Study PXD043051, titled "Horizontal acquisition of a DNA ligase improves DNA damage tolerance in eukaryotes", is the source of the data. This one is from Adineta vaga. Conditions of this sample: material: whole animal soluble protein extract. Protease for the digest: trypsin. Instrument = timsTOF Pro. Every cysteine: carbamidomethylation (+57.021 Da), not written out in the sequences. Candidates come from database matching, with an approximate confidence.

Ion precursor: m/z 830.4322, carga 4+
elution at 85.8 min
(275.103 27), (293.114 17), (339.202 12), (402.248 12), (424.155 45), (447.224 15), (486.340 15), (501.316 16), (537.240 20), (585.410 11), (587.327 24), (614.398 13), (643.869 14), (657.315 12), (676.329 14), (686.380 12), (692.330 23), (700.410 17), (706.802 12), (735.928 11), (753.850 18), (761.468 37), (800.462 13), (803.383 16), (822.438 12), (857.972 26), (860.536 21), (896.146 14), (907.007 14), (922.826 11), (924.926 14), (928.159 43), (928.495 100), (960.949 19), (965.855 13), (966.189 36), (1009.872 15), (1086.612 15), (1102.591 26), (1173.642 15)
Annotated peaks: 928.495 -> y24³⁺ iso1 | 424.155 -> b3 | 928.159 -> y24³⁺ | 966.189 -> y25³⁺ iso1 | 587.327 -> y10²⁺ | 537.240 -> b4 | 753.850 -> b12²⁺ | 700.410 -> y12²⁺ | 803.383 -> b13²⁺ | 1173.642 -> y10 | 486.340 -> y4 | 1086.612 -> y9 | 907.007 -> y16²⁺ | 643.869 -> y11²⁺ | 924.926 -> b15²⁺ | 965.855 -> y25³⁺ | 585.410 -> y5 | 735.928 -> y13²⁺
Best match: [+42.0106]-AYM[+15.9949]LPHLHNGWQVDQAILSEEDKVVVIR - 0.90
Modified residues: acetylation on the N-terminus and oxidation on M3 | Formula: C149H232N40O44S | Monoisotopic mass: 3317.6867 Da | Precursor mass error: +3.9 ppm | Share of listed intensity explained: 54% | Bonds covered: 11 of 27 | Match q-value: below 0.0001 | Neutral mass: 3317.700 Da